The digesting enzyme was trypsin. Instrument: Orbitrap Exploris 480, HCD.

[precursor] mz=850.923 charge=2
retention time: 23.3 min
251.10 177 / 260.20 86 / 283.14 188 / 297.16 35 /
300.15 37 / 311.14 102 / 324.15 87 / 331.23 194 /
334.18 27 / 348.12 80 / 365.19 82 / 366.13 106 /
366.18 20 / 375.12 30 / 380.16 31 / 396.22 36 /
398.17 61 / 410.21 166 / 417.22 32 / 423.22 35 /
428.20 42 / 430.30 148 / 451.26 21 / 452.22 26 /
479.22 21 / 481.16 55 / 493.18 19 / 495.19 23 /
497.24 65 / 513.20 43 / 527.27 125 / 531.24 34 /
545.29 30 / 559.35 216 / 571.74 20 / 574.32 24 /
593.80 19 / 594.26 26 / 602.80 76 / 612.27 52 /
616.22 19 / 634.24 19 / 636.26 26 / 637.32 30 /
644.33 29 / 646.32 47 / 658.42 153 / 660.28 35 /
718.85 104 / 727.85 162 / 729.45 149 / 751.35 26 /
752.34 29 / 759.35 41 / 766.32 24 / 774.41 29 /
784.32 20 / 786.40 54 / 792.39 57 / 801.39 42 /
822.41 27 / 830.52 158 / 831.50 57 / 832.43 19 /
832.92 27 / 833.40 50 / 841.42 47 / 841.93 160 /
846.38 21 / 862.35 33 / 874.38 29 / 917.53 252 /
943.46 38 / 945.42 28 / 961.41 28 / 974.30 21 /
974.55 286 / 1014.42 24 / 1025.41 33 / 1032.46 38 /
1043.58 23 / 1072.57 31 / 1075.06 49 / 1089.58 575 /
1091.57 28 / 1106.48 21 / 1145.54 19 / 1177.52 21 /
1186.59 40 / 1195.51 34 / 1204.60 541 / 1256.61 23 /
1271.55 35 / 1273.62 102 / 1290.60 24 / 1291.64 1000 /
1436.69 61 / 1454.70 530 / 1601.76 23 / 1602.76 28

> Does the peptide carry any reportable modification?
Yes. Modification(s): deamidation on N6.

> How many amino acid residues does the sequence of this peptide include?
It contains 16 residues.

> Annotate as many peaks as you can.
mz,ion
260.20,y2 +IK
331.23,y3 +A
430.30,y4 +V
559.35,y5 +E
658.42,y6 +V
729.45,y7 +A
917.53,y9 +ST
974.55,y10 +G
1089.58,y11 +N(deam)
545.29,y11^2
1204.60,y12 +D
602.80,y12^2
1291.64,y13 +S
646.32,y13^2
1454.70,y14 +Y
727.85,y14^2
1601.76,y15 +F
801.39,y15^2
410.21,b3 +VFY
497.24,b4 +S
612.27,b5 +D
784.32,b7 +N(deam)G
1271.55,b12
1186.59,y12-H2O
593.80,y12-H2O^2
1273.62,y13-H2O
637.32,y13-H2O^2
1436.69,y14-H2O
718.85,y14-H2O^2
792.39,y15-H2O^2
479.22,b4-H2O
594.26,b5-H2O
841.93,precursor-H2O^2
251.10,internal YS
283.14,internal FY-CO
300.15,internal AVE
311.14,internal FY
348.12,internal YSD-H2O
366.13,internal YSD
375.12,internal SDN(deam)G
380.16,internal FYS-H2O
398.17,internal FYS
481.16,internal YSDN(deam)
1602.76,y15 M+1

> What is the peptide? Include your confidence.
VFYSDN(deam)GSTAVEVAIK
Match confidence: high, 99%

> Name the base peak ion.
Ion: y13. m/z: 1291.64. Corresponds to the last 13 residues (SDNGSTAVEVAIK), charge 1+.